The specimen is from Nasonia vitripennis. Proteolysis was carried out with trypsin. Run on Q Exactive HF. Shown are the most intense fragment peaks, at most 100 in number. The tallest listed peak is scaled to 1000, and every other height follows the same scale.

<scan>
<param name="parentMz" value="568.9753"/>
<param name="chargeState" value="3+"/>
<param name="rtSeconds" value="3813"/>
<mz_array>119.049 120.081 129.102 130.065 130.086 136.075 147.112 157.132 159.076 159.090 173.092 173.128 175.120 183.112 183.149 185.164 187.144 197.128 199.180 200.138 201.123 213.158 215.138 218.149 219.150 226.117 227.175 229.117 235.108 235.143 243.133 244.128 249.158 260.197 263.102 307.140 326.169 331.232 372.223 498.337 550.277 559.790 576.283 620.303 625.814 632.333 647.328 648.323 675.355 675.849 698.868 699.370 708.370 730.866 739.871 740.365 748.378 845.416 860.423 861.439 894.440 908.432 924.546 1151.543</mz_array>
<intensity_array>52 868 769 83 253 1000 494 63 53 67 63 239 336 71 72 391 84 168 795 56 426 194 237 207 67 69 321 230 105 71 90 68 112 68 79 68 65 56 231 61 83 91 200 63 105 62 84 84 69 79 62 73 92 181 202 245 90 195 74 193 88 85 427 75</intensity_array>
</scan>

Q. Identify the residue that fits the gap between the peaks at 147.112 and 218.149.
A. The difference is 71.037, which corresponds to alanine (A), residue mass 71.037.

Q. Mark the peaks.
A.
mz,ion
129.10,y1-18
130.09,y1-17
147.11,y1
199.18,a2
200.14,y2-18
201.12,y2-17
218.15,y2
227.18,b2
331.23,y3
576.28,y10(2+)
625.81,y11(2+)
648.32,y6
675.36,y12(2+)
730.87,y13-18(2+)
739.87,y13(2+)
908.43,y8
1151.54,y10

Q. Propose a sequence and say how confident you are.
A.
  LLEVVDKM(ox)LSDDIAK, probability 99%

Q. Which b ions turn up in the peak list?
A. b2.